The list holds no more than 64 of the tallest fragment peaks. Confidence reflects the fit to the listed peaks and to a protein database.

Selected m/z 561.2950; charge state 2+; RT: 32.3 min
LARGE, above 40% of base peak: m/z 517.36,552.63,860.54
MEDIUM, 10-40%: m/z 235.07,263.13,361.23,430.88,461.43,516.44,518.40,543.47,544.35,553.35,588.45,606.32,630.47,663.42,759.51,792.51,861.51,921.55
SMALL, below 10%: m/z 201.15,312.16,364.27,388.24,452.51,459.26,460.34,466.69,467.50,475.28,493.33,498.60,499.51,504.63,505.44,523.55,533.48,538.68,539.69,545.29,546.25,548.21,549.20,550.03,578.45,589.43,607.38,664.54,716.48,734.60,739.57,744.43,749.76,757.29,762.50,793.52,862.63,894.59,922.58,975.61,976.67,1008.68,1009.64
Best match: LSEEFQQIK
Estimated confidence: confident, 99%
Modifications: none | Monoisotopic mass: 1120.5764 Da | Intensity explained: 37% | Bonds covered: 7 of 8 | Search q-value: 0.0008 | Order not shown by the fragments: Q7-I8
Peak identities: 552.63 = precursor-H2O++, 606.32 = b5+, 921.55 = y7+, 663.42 = y5+, 792.51 = y6+, 461.43 = y7++, 516.44 = y4+, 975.61 = b8+, 716.48 = b6-H2O+, 793.52 = y6+ isotope, 1008.68 = y8+, 388.24 = y3+, 664.54 = y5+ isotope, 607.38 = b5+ isotope, 459.26 = b4+, 922.58 = y7+ isotope, 201.15 = b2+, 976.67 = b8+ isotope, 312.16 = b3-H2O+, 1009.64 = y8+ isotope

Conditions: Sample conditions: run type: fraction series; organism: Methanosaeta and Candidatus Velamenicoccus archaeovorus (enrichment culture); material: cells; medium: methanogenic medium with limonene as carbon source; fraction: gel slice 10. The protease here was trypsin. These are CID spectra acquired on LTQ Orbitrap Velos. Fragments were measured at unit resolution, so match them within 0.5 m/z.